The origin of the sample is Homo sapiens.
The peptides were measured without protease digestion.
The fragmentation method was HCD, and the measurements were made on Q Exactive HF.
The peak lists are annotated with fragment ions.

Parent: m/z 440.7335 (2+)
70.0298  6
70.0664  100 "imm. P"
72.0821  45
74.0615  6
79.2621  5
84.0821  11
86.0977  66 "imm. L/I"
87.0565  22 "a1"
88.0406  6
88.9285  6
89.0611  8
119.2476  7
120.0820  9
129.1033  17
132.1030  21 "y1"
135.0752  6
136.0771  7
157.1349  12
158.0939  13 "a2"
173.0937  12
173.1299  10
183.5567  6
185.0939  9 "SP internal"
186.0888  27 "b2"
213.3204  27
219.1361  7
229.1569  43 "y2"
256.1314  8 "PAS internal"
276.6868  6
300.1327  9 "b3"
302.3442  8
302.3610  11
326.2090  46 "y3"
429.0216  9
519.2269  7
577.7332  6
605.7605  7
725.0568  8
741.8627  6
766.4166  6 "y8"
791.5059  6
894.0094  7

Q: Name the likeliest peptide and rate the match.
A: NANPASPPL, confident

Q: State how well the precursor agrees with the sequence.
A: Calculation gives m/z 440.7298, hence an error of +8.4 ppm.

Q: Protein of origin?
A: Aminoacyl tRNA synthase complex-interacting multifunctional protein 2 (AIMP2, Q13155), residues 125 to 133.

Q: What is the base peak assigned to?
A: Assignment for m/z 70.0664: imm. P, i.e. the immonium ion of proline.

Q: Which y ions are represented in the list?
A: y1, y2, y3 and y8.